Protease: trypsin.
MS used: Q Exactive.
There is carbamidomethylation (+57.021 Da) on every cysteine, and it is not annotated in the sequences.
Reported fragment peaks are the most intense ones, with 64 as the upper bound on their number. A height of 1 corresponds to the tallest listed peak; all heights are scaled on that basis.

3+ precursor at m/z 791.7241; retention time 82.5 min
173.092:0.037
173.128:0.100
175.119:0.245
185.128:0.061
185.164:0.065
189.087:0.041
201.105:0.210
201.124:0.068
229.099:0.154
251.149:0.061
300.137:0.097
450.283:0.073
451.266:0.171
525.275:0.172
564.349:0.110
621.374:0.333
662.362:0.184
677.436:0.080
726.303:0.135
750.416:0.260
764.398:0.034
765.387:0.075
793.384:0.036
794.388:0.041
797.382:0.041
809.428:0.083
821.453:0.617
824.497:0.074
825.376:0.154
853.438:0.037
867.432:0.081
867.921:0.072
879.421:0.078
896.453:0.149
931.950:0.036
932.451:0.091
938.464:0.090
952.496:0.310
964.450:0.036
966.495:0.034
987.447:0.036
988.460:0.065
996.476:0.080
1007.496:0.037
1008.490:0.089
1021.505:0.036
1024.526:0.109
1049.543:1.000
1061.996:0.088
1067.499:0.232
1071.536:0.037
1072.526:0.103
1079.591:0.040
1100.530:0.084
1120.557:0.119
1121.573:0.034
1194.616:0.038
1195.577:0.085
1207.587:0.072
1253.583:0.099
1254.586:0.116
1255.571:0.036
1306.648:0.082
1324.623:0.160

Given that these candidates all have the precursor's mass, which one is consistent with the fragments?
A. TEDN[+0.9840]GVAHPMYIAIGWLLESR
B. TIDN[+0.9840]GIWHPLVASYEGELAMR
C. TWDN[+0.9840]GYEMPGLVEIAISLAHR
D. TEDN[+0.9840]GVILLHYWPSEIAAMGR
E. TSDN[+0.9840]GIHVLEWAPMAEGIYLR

Final answer: E, TSDN[+0.9840]GIHVLEWAPMAEGIYLR. b and y ions that find a matching peak: 1 for A, 1 for B, 1 for C, 2 for D and 17 for E.

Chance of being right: 90%
Assignments:
y1	175.119
b2	189.087
internal PM-CO	201.105
internal PM	229.099
internal IH	251.149
internal APM	300.137
y3	451.266
y9 2+	525.275
y4	564.349
y5	621.374
b7	726.303
y6	750.416
a8	797.382
y7	821.453
b8	825.376
b9	938.464
y8	952.496
y9	1049.543
b10	1067.499
b11	1253.583
b11 M+1	1254.586
y11	1306.648
b12	1324.623